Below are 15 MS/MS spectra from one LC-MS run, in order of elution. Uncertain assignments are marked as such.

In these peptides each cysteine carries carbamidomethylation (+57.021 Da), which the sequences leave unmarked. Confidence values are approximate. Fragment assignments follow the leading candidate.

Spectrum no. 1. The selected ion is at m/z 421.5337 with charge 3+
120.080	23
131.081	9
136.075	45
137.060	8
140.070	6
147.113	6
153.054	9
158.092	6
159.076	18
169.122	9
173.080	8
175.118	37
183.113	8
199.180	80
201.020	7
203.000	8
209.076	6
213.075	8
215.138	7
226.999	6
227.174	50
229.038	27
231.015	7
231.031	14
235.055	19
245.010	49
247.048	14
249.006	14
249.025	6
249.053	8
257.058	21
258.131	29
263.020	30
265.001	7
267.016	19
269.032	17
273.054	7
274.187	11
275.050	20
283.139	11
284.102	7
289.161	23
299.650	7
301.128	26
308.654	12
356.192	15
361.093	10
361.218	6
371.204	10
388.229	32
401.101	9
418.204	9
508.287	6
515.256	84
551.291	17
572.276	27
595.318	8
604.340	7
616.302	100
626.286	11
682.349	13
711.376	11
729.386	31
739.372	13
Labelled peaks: y1 +R = 175.118, y2 +V = 274.187, y3 +N = 388.229, y4 +Y = 551.291, b2 +YH = 301.128, y1-NH3 = 158.092, y3-NH3 = 371.204, Y immonium = 136.075
Proposed sequence: YHPGQEYNVR
Match probability: 90%
Other candidates: nothing close
Modified residues: none | Molecular formula: C56H79N17O17 | Stretches of unproven order: Y1-H2, P3-E6

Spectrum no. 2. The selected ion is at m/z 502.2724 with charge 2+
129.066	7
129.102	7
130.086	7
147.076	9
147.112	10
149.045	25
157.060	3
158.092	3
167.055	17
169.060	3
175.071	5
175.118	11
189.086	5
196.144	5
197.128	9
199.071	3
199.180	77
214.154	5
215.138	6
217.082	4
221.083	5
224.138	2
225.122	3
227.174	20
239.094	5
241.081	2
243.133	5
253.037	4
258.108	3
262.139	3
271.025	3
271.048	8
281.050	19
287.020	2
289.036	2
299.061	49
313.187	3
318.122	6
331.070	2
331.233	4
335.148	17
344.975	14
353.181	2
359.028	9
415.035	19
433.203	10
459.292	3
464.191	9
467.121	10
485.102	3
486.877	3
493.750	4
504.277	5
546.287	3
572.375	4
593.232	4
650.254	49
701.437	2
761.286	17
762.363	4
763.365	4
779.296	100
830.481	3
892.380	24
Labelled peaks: y1 +K = 147.112, y3 +AI = 331.233, y4 +Q = 459.292, y5 +I = 572.375, b2 +SS = 175.071, y1-H2O = 129.102, y1-NH3 = 130.086, b2-H2O = 157.060, a2 = 147.076
Proposed sequence: SSEQIQAIK
Match probability: 80%
Other candidates: something unlisted (20%)

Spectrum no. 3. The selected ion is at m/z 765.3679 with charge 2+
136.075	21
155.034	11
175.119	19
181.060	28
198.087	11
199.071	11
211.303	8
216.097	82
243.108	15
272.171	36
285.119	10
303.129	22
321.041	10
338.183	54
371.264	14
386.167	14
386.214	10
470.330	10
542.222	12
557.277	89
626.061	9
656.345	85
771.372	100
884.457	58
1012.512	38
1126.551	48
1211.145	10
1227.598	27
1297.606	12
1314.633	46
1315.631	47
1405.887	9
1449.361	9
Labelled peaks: y1 +R = 175.119, y2 +P = 272.171, y3 +N = 386.214, y5 +GN = 557.277, y6 +V = 656.345, y7 +D = 771.372, y8 +L = 884.457, y9 +Q = 1012.512, y10 +N = 1126.551, y11 +T = 1227.598, y12 +S = 1314.633, b2 +SQ = 216.097, b3 +S = 303.129, y12-NH3 = 1297.606, b2-H2O = 198.087, b2-NH3 = 199.071, b3-H2O = 285.119, b4-H2O = 386.167, internal NQ = 243.108, y12 isotope = 1315.631
Proposed sequence: SQSTNQLDVGNNPR
Match probability: 99%
Other candidates: nothing close
Modified residues: none | Molecular formula: C60H100N22O25 | Protein's organism: Homo sapiens | Stretches of unproven order: S1-Q2, G10-N11

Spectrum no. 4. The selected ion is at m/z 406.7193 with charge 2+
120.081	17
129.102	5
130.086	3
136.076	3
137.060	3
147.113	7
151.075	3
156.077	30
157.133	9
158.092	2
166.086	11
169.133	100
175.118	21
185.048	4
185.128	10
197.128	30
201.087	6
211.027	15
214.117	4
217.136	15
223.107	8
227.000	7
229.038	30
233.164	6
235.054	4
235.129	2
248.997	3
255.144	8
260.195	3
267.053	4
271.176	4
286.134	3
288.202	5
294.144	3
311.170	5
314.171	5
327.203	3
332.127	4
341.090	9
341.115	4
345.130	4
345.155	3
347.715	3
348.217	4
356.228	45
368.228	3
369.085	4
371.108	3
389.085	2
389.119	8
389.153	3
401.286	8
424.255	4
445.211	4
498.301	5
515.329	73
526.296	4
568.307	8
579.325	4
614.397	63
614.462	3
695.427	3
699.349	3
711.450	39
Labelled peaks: y1 +H = 156.077, y2 +V = 255.144, y3 +L = 368.228, y5 +AE = 568.307, y6 +M = 699.349, b4 = 445.211, a2 = 217.136
Proposed sequence: LMAELVH
Match probability: 60%
Other candidates: something unlisted (40%)

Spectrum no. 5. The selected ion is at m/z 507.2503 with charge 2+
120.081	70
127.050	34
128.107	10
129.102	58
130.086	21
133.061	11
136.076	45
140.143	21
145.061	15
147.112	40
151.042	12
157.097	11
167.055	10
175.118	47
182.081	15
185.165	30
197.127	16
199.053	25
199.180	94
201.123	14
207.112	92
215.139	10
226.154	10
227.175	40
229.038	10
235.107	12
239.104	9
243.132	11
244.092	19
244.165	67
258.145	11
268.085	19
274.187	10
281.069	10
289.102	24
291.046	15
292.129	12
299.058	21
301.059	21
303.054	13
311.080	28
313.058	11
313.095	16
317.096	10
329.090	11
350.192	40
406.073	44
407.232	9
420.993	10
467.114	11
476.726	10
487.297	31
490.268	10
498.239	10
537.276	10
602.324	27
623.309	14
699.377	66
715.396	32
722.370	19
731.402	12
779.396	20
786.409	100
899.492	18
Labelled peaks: y1 +K = 147.112, y3 +LM(+15.99) = 407.232, y5 +SE = 623.309, y6 +V = 722.370, y7 +G = 779.396, b2 +SF = 235.107, b3 +G = 292.129, y1-H2O = 129.102, y1-NH3 = 130.086, y7-CH4SO = 715.396, a2 = 207.112, F immonium = 120.081
Proposed sequence: SFGVSELM(+15.99)K
Match probability: 80%
Other candidates: something unlisted (20%)

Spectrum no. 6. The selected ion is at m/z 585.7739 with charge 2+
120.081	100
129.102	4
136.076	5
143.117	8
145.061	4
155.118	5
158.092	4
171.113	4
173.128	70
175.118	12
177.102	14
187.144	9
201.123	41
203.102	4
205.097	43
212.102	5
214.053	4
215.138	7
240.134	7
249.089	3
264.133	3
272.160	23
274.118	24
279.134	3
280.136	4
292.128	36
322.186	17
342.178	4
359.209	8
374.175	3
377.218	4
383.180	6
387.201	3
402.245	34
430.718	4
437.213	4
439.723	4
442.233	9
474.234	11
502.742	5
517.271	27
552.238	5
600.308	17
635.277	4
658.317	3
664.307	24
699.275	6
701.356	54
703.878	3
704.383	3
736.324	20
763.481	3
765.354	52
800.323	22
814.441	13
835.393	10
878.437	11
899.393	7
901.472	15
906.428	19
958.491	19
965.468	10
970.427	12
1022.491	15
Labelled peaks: y1 +R = 175.118, y2 +F = 322.186, y3 +D = 437.213, y4 +D = 552.238, y5 +M(+15.99) = 699.275, y6 +T = 800.323, y7 +V = 899.393, y8 +A = 970.427, b2 +SL = 201.123, b3 +A = 272.160, y1-NH3 = 158.092, y5-CH4SO = 635.277, y6-CH4SO = 736.324, y7-CH4SO = 835.393, y8-CH4SO = 906.428, a2 = 173.128, F immonium = 120.081
Proposed sequence: SLAVTM(+15.99)DDFR
Match probability: 99%
Other candidates: nothing close
Modified residues: oxidation on M6 | Molecular formula: C49H79N13O18S | Protein's organism: Homo sapiens | Stretches of unproven order: S1-L2

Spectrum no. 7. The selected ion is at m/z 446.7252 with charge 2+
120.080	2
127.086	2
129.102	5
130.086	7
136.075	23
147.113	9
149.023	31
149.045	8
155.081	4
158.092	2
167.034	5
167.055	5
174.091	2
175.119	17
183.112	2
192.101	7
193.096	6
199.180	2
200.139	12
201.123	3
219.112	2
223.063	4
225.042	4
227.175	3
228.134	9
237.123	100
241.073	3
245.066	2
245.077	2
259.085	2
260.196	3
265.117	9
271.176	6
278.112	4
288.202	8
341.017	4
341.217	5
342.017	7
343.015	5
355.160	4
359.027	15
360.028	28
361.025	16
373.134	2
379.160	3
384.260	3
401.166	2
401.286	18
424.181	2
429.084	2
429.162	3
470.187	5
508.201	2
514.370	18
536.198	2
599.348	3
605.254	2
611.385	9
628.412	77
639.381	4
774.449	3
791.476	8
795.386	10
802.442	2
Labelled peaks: y1 +K = 147.113, y2 +I = 260.196, y7 = 795.386, b2 +PG = 155.081, b4 +AE = 355.160, b5 +D = 470.187, y1-H2O = 129.102, y1-NH3 = 130.086, a2 = 127.086, Y immonium = 136.075
Proposed sequence: PGAEDYIK
Match probability: 90%
Other candidates: nothing close
Modified residues: none | Molecular formula: C40H61N9O14 | Protein's organism: Homo sapiens | Stretches of unproven order: A3-E4

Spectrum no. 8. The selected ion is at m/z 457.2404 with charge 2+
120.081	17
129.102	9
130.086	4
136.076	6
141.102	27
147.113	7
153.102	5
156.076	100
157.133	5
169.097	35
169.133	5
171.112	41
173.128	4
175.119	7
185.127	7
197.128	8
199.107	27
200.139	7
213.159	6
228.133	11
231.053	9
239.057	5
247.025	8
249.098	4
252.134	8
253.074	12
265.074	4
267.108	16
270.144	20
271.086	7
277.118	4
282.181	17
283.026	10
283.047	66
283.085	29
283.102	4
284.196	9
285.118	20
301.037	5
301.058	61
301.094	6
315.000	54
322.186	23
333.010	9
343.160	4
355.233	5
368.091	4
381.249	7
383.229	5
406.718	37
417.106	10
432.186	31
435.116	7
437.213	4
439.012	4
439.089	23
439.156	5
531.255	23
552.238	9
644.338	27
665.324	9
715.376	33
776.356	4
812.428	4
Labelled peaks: y1 +H = 156.076, y2 +E = 285.118, y3 +F = 432.186, y4 +V = 531.255, y5 +L = 644.338, y6 +A = 715.376, y7 +P = 812.428, y7++ = 406.718, b2 +TP = 199.107, b3 +A = 270.144, b4 +L = 383.229, y2-H2O = 267.108, b3-H2O = 252.134, a2 = 171.112, a4 = 355.233, internal PA-CO = 141.102, internal AL-CO = 157.133, internal PA = 169.097, internal AL = 185.127, internal LV = 213.159, internal FE = 277.118, internal PAL = 282.181, internal ALV = 284.196, internal PALV = 381.249, F immonium = 120.081
Proposed sequence: TPALVFEH
Match probability: 99%
Other candidates: nothing close
Modified residues: none | Molecular formula: C43H64N10O12 | Stretches of unproven order: none

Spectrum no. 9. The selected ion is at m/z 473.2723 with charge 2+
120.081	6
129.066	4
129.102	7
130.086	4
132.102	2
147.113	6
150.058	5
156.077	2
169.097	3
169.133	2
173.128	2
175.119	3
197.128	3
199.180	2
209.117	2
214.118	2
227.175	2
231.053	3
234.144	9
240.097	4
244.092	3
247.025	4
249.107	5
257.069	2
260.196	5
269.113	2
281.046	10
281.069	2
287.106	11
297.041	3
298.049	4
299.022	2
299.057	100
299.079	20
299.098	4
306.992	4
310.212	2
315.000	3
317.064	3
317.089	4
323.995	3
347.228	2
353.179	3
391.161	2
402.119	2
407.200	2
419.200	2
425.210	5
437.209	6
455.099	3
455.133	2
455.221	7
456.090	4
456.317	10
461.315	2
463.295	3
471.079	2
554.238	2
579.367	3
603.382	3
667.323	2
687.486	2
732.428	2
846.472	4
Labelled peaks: y1 +K = 147.113, y2 +L = 260.196, y4 +PV = 456.317, y5 +F = 603.382, y6 +E = 732.428, y7 +N = 846.472, b2 +VN = 214.118, y1-H2O = 129.102, y1-NH3 = 130.086, F immonium = 120.081
Proposed sequence: VNEFPVLK
Match probability: 90%
Other candidates: nothing close
Modified residues: none | Molecular formula: C45H72N10O12 | Protein's organism: Homo sapiens | Stretches of unproven order: P5-V6

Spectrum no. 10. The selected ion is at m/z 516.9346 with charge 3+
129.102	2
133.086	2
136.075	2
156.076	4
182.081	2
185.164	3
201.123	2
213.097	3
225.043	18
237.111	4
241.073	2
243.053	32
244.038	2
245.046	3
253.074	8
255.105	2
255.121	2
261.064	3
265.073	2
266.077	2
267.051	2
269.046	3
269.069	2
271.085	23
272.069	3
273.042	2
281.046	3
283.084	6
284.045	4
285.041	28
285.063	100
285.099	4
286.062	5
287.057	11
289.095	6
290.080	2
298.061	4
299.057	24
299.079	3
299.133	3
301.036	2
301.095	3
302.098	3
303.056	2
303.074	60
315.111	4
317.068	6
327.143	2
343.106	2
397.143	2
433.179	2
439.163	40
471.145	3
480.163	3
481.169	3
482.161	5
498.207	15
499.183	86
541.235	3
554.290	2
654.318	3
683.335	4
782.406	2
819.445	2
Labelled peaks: y1 +H = 156.076, y2 +G = 213.097, y3 +N = 327.143, y5 +DV = 541.235, y6 +L = 654.318, b6 = 683.335, b7 +V = 782.406, a2 = 201.123
Proposed sequence: DIKPDNVLLDVNGH
Match probability: 65%
Other candidates: something unlisted (35%)

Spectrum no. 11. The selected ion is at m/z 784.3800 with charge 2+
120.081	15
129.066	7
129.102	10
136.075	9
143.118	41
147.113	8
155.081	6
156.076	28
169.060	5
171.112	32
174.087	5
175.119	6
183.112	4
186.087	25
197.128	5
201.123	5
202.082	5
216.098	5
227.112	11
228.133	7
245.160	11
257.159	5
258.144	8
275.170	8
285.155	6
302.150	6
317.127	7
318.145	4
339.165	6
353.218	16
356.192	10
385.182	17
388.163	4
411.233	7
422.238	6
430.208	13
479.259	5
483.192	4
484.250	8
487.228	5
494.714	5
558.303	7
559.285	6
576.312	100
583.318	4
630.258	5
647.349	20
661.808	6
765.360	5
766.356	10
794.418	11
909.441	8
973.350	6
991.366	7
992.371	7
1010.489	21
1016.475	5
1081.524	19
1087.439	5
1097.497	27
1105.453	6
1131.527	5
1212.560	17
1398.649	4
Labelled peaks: y1 +K = 147.113, y2 +Q = 275.170, y3 +F = 422.238, y4 +G = 479.259, y5 +P = 576.312, y6 +A = 647.349, y7 +F = 794.418, y8 +D = 909.441, y9 +T = 1010.489, y10 +A = 1081.524, y11 +M = 1212.560, b2 +AV = 171.112, b3 +G = 228.133, b4 +Q = 356.192, b5 +M = 487.228, y1-H2O = 129.102, y2-H2O = 257.159, y2-NH3 = 258.144, y5-NH3 = 559.285, y12-H2O++ = 661.808, b4-NH3 = 339.165, a2 = 143.118, internal PG = 155.081, internal GQ = 186.087, internal VGQ = 285.155, internal PGF = 302.150, internal GQM = 317.127, internal GQMA = 388.163, internal PGFQ = 430.208, F immonium = 120.081
Proposed sequence: AVGQMATDFAPGFQK
Match probability: 99%
Other candidates: nothing close
Modified residues: none | Molecular formula: C70H106N18O21S | Protein's organism: Homo sapiens | Stretches of unproven order: A1-V2

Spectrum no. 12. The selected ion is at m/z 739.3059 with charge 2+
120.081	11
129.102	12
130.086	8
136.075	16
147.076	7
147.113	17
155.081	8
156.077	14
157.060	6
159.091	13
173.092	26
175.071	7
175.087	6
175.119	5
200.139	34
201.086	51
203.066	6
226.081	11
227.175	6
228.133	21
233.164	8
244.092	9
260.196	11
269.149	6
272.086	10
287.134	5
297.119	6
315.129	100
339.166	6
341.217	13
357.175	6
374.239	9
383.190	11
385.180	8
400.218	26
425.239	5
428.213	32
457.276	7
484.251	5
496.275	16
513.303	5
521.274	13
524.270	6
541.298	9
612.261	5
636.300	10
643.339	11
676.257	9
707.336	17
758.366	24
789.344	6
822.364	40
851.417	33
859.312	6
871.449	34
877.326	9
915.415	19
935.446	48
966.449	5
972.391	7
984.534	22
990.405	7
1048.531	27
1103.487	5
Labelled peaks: y1 +R = 175.119, y6 = 915.415, b2 +SS = 175.071, y6-CH4SO = 851.417, y7-CH4SO = 966.449, b2-H2O = 157.060, b3-H2O = 272.086, a2 = 147.076, F immonium = 120.081, Y immonium = 136.075, W immonium = 159.091
Proposed sequence: SSDSADPFYWM(+15.99)R
Match probability: 40%
Other candidates: something unlisted (60%)

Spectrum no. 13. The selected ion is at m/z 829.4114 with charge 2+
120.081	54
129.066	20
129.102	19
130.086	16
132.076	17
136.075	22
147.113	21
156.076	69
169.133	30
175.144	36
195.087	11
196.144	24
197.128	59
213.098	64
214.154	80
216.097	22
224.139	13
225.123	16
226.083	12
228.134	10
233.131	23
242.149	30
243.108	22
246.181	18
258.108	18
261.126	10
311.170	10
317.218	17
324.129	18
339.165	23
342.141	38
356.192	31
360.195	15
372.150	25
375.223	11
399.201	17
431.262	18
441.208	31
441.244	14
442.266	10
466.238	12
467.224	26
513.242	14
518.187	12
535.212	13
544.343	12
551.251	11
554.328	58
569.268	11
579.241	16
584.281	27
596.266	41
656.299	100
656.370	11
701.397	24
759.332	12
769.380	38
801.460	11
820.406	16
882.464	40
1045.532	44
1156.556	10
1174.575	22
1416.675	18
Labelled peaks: y1 +H = 156.076, y2 +G = 213.098, y3 +E = 342.141, y4 +V = 441.208, y5 +Q = 569.268, y6 +S = 656.299, y7 +I = 769.380, y8 +L = 882.464, y9 +Y = 1045.532, y10 +E = 1174.575, y12 +NQ = 1416.675, b2 +QI = 242.149, b3 +N = 356.192, y2-H2O = 195.087, y3-H2O = 324.129, y5-H2O = 551.251, y10-H2O = 1156.556, b2-H2O = 224.139, b2-NH3 = 225.123, b3-NH3 = 339.165, b4-H2O = 466.238, b4-NH3 = 467.224, b5-NH3 = 596.266, b6-NH3 = 759.332, a2 = 214.154, precursor-H2O++ = 820.406, internal SQ = 216.097, internal IN = 228.134, internal NQ = 243.108, internal QE = 258.108, internal NQE = 372.150, internal LISQ = 442.266, internal NQEY = 535.212, Y immonium = 136.075
Proposed sequence: QINQEYLISQVEGH
Match probability: 99%
Other candidates: nothing close
Modified residues: none | Molecular formula: C72H112N20O25 | Protein's organism: Homo sapiens | Stretches of unproven order: Q1-I2

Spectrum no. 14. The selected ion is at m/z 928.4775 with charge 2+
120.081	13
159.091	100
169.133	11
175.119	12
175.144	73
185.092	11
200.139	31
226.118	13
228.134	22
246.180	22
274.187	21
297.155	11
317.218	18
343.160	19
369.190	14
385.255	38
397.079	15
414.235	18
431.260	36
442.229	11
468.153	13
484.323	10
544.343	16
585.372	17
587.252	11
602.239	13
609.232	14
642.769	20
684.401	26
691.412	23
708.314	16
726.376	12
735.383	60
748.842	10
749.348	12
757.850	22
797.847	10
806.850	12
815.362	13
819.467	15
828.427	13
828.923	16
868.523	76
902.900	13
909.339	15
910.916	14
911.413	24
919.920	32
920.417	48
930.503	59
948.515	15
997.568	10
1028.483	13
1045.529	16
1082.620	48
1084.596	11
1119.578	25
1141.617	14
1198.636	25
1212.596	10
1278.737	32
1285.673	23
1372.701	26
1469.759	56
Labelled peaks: y1 +R = 175.119, y3 +PL = 385.255, y4 +V = 484.323, y5 +T = 585.372, y8 +PSV = 868.523, y9 +E = 997.568, y10 +S = 1084.596, y11 +G = 1141.617, y12 +G = 1198.636, y13 +S = 1285.673, y14 +S = 1372.701, y15 +P = 1469.759, y15++ = 735.383, y16++ +W = 828.427, y15-H2O++ = 726.376, b3-H2O = 369.190, W immonium = 159.091, y16++ isotope = 828.923
Proposed sequence: ISWPSSGGSEPSVTVPLR
Match probability: 99%
Other candidates: nothing close
Modified residues: none | Molecular formula: C82H130N22O27 | Protein's organism: Homo sapiens | Stretches of unproven order: I1-S2, P11-V13, P16-L17

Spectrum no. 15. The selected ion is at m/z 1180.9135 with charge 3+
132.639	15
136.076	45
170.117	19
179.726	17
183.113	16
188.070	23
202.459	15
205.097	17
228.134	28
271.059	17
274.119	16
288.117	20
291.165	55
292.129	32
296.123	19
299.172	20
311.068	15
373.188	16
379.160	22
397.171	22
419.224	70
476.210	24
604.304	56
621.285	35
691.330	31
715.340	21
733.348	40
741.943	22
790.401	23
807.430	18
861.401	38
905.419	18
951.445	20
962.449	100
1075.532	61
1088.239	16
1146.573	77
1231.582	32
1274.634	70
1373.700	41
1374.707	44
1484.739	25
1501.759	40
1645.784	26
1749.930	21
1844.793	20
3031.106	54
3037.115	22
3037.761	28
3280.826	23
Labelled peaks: y3 +GSK = 291.165, y5 +GA = 419.224, y7 +GQ = 604.304, y8 +E = 733.348, y9 +Q = 861.401, y10 +T = 962.449, y11 +L = 1075.532, y12 +A = 1146.573, y13 +Q = 1274.634, y14 +V = 1373.700, y15 +Q = 1501.759, b3 +TEG = 288.117, b6 +FSV = 621.285, y8-H2O = 715.340, y15-NH3 = 1484.739, b12-H2O = 1231.582, internal GF = 205.097, internal VQ = 228.134, internal GFS-H2O = 274.119, internal GFS = 292.129, internal VQA = 299.172, internal PDTTYL = 691.330, Y immonium = 136.076, y14 isotope = 1374.707
Proposed sequence: TEGFSVTLDDLAPDTTYLVQVQALTQEGQGAGSK selected as M+1
Match probability: 90%
Other candidates: nothing close
Modified residues: none | Molecular formula: C153H243N39O57 | Protein's organism: Homo sapiens | Stretches of unproven order: T1-G3, F4-V6, T7-V19, G28-Q29, G30-A31, G32-K34

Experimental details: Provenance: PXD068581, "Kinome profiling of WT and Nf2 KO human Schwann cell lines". The sample is from Homo sapiens. Experimental condition: strain: hTERT ipn02.3 2lambda Schwann cell line; material: cultured Schwann cells; genotype: NF2 knockout; clone: NF2 knockout clone 3; medium: DMEM with 10% fetal bovine serum; extract: multiplexed kinase inhibitor bead (MIB) enrichment. The enzyme used for digestion was trypsin. Recorded with HCD fragmentation (instrument: Q Exactive HF).